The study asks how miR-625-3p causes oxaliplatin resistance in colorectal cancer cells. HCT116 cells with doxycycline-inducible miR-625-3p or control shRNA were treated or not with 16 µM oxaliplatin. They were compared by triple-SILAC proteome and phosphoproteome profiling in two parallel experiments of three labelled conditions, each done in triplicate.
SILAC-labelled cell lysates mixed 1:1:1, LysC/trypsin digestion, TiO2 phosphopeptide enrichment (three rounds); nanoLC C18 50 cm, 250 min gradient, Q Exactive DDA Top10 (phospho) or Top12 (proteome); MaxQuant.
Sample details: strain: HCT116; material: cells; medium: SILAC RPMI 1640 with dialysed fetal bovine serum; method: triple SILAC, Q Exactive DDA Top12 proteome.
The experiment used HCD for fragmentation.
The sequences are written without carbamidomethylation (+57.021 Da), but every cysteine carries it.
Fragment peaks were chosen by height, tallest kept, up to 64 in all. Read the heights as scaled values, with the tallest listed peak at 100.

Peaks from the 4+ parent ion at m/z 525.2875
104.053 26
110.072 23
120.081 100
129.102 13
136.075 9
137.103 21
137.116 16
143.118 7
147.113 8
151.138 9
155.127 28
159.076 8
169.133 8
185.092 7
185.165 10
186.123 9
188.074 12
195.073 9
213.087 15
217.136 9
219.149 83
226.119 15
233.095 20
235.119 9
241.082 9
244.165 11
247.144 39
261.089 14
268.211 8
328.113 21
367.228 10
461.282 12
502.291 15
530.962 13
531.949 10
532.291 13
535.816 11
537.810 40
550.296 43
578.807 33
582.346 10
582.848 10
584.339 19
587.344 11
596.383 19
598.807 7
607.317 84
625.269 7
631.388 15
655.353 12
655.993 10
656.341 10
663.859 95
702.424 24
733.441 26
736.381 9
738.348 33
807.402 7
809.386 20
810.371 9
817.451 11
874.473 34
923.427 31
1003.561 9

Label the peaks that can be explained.
120.08 → imm F
129.10 → y1-H2O
147.11 → y1
226.12 → b2
461.28 → y4
550.30 → y11^2+
578.81 → y12^2+
598.81 → y13-NH3^2+
607.32 → y13^2+
631.39 → y6
663.86 → y14^2+
702.42 → y7
817.45 → y8
874.47 → y9

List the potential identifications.
* QPSGRFVIGGPQGDAGLTGRK: high